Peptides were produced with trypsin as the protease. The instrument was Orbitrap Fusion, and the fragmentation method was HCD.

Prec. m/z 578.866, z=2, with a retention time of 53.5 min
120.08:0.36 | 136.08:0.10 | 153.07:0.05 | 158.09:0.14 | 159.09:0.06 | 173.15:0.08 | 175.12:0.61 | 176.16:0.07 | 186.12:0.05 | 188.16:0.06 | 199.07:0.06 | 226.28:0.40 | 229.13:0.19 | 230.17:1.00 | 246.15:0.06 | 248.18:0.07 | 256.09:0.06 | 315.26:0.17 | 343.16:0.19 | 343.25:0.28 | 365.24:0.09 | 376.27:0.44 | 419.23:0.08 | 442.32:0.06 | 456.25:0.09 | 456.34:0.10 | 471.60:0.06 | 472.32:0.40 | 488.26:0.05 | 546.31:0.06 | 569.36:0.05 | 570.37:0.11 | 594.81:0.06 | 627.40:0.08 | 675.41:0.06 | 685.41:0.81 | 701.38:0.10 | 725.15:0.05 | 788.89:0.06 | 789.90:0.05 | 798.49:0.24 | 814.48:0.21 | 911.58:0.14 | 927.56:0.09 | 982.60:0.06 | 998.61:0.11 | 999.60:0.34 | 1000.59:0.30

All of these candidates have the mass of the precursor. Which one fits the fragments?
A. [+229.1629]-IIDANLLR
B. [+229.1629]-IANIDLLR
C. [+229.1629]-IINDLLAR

The answer is C, [+229.1629]-IINDLLAR. Count the b and y ions that match: 6 for A, 4 for B and 12 for C.

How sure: almost certain
Assigned peaks: {"y1": 175.12, "y2": 246.15, "y4": 472.32, "y6": 701.38, "y7": 814.48, "b1": 343.25, "b2": 456.34, "b3": 570.37, "b4": 685.41, "b5": 798.49, "b6": 911.58, "b7": 982.60, "y1-NH3": 158.09, "y2-NH3": 229.13, "a1": 315.26, "int(IND)": 343.16, "int(INDL)": 456.25, "intact tag": 230.17}